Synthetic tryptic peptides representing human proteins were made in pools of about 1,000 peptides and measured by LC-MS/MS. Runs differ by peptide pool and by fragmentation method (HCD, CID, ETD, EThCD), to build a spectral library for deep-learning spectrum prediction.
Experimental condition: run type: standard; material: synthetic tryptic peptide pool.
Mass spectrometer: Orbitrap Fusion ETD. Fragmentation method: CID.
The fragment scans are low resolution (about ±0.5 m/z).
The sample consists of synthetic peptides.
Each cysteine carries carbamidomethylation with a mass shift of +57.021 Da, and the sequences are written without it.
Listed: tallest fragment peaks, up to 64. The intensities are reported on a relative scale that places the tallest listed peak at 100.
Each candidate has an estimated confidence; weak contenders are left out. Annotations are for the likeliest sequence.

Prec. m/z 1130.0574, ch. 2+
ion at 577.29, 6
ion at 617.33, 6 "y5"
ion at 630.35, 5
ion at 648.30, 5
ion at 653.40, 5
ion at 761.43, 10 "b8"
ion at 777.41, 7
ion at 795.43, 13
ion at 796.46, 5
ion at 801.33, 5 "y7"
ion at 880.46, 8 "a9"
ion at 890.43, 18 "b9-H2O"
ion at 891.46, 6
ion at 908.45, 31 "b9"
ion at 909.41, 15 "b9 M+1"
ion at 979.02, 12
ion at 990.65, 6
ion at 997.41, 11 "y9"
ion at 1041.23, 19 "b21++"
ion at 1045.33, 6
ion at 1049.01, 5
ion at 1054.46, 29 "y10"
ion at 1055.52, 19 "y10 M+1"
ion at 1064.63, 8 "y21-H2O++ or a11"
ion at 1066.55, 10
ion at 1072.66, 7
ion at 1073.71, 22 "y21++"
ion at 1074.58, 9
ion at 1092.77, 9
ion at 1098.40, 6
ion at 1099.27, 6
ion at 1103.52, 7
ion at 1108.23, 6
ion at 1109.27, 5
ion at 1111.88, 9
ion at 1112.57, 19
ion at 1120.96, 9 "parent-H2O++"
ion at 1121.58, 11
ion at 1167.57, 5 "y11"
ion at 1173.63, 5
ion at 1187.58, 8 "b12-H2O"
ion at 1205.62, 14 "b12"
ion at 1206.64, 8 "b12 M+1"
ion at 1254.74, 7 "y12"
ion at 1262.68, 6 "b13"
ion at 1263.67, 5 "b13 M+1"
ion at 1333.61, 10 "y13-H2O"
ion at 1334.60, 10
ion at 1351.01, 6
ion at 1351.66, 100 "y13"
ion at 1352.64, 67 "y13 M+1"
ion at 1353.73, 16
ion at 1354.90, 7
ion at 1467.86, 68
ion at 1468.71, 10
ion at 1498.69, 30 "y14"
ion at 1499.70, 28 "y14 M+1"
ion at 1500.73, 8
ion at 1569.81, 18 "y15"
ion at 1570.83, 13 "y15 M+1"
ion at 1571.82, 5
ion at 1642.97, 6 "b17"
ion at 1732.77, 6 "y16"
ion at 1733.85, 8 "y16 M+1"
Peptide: IPGTSAYAFPSLGPVALAEHTC, probability 99%
Mods: only the fixed ones | Monoisotopic mass: 2258.1042 Da | Precursor error: -1.7 ppm | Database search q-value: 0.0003 | Observed mass: 2258.100 Da | Cleavage: one end was not made by the enzyme